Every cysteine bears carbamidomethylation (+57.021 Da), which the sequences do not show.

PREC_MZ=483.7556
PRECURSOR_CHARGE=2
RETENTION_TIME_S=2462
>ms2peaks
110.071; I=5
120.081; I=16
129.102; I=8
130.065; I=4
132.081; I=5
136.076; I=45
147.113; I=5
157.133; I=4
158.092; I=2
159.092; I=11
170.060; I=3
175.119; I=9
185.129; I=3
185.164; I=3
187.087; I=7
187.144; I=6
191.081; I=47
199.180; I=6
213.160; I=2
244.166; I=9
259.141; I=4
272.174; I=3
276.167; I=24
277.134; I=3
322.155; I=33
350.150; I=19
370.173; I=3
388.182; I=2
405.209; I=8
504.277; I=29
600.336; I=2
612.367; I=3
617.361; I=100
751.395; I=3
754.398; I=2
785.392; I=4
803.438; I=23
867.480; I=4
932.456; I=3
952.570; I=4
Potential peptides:
  YWLVETR (prob. 0.99)
Modified residues: none; Theoretical neutral mass: 965.4971 Da; Error: -0.4 ppm; Share of listed intensity explained: 66%; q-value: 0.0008; Precursor neutral mass: 965.497 Da; Order taken from the database: none
Fragment ions:
136.076 → immonium Y
158.092 → y_1-NH3
159.092 → immonium W
175.119 → y_1
185.164 → internal LV-CO
213.160 → internal LV
259.141 → y_2-NH3
276.167 → y_2
322.155 → a_2
350.150 → b_2
388.182 → y_3-NH3
405.209 → y_3
504.277 → y_4
600.336 → y_5-NH3
617.361 → y_5
803.438 → y_6

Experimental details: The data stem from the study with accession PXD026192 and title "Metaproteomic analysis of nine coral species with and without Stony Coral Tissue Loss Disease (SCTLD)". Proteins were subjected to digestion with trypsin. Mass spectrometer used: Orbitrap Fusion Lumos.